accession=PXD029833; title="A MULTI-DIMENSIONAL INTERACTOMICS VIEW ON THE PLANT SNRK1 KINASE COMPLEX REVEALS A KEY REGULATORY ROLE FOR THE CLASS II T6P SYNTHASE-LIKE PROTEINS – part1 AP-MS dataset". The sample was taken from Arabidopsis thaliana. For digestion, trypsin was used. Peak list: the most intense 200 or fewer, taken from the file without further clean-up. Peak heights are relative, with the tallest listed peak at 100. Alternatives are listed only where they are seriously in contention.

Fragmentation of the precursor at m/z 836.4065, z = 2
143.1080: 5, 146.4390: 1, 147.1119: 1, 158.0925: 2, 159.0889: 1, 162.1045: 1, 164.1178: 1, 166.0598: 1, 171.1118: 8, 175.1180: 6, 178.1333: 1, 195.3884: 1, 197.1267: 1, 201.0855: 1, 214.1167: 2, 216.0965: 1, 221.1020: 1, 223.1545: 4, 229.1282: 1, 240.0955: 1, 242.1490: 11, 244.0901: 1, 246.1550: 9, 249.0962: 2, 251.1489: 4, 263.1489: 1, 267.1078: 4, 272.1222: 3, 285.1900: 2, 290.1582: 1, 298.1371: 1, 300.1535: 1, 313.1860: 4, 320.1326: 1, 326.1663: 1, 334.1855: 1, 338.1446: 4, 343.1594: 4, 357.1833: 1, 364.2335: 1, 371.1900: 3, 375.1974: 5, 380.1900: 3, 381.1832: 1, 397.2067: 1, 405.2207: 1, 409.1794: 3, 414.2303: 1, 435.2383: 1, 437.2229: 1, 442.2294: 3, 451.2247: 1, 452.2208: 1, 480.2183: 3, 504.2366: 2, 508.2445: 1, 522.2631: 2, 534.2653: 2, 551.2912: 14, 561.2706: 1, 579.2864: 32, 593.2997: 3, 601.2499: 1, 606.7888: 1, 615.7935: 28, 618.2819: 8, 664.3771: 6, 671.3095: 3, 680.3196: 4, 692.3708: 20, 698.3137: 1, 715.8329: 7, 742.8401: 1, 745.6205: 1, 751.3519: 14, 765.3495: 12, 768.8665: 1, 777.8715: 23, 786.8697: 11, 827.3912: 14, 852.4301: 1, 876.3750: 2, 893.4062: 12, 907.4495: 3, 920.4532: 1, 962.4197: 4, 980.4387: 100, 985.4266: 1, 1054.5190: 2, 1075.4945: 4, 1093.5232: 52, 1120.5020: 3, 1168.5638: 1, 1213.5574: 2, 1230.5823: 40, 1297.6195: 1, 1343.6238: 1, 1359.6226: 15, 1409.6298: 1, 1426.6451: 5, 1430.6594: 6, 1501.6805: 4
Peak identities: 175.12 is y1+ +R | 246.16 is y2+ +A | 375.20 is y3+ +E | 504.24 is y4+ +E | 618.28 is y5+ +N | 765.35 is y6+ +F | 893.41 is y7+ +Q | 980.44 is y8+ +S | 1093.52 is y9+ +I | 1230.58 is y10+ +H | 615.79 is y10++ | 1359.62 is y11+ +E | 680.32 is y11++ | 1430.66 is y12+ +A | 715.83 is y12++ | 751.35 is y13++ +A | 786.87 is y14++ +A | 171.11 is b2+ +VA | 242.15 is b3+ +A | 313.19 is b4+ +A | 442.23 is b5+ +E | 579.29 is b6+ +H | 692.37 is b7+ +I | 1054.52 is b10+ +SQF | 1168.56 is b11+ +N | 1297.62 is b12+ +E | 1426.65 is b13+ +E | 158.09 is y1-NH3+ | 229.13 is y2-NH3+ | 357.18 is y3-H2O+ | 601.25 is y5-NH3+ | 876.38 is y7-NH3+ | 962.42 is y8-H2O+ | 1213.56 is y10-NH3+ | 606.79 is y10-H2O++ | 671.31 is y11-H2O++ | 742.84 is y13-NH3++ | 777.87 is y14-H2O++ | 561.27 is b6-H2O+ | 1409.63 is b13-NH3+ | 285.19 is a4+ | 414.23 is a5+ | 551.29 is a6+ | 664.38 is a7+ | 827.39 is precursor-H2O++ | 201.09 is AE internal | 214.12 is AAA internal | 216.10 is SQ internal | 223.15 is HI-CO internal | 244.09 is NE internal | 249.10 is EH-H2O internal | 251.15 is HI internal | 267.11 is EH internal | 272.12 is AAE internal | 320.13 is AEH-H2O internal | 338.14 is AEH internal | 343.16 is AAAE internal | 380.19 is EHI internal | 409.18 is AAEH internal | 451.22 is AEHI internal
First choice: VAAAEHISQFNEEAR [99%]
Calculated monoisotopic mass: 1670.8012 Da
Mass error: -1.7 ppm
Intensity explained: 91%
Bond coverage: 14 of 14
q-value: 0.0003
From protein: WD-40 repeat-containing protein MSI4 (MSI4, O22607)
Residues whose order the peaks leave open: none